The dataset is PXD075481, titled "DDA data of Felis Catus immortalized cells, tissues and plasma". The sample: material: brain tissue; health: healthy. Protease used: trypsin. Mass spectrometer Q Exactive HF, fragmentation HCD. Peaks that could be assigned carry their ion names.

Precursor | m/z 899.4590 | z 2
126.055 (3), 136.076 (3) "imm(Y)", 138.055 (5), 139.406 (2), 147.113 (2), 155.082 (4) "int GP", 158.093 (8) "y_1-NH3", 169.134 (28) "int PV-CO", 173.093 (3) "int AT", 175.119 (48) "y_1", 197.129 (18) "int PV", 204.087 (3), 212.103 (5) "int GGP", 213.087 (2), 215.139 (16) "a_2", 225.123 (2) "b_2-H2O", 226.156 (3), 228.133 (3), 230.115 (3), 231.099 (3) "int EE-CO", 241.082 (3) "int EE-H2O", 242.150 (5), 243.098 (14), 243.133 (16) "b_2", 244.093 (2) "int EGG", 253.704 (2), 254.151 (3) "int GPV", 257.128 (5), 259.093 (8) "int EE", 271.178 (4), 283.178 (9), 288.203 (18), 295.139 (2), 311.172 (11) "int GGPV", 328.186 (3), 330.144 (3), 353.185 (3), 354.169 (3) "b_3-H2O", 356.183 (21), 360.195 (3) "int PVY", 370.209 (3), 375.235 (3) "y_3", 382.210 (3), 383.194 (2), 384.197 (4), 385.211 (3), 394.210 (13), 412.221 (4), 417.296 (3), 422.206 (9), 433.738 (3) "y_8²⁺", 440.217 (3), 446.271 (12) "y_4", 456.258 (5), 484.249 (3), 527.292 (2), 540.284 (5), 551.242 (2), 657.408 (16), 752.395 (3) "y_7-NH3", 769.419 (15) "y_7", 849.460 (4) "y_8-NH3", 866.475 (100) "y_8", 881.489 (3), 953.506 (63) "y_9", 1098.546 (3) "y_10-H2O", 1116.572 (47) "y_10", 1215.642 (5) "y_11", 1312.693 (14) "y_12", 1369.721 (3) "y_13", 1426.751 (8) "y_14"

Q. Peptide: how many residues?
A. The peptide has 17 residues.

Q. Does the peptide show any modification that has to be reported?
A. None to report.

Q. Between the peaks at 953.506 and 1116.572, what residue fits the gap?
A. They sit 163.066 apart, and that matches tyrosine (Y) (residue mass 163.063).

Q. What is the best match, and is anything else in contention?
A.
1. LEEGGPVYSPPPEATVR - 0.99

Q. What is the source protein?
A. Mitochondrial proton/calcium exchanger protein (LETM1, A0ABI7YK53), residues 133 to 149.

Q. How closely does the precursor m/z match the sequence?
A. The theoretical value, m/z 899.4545, yields a relative error of +5.0 ppm.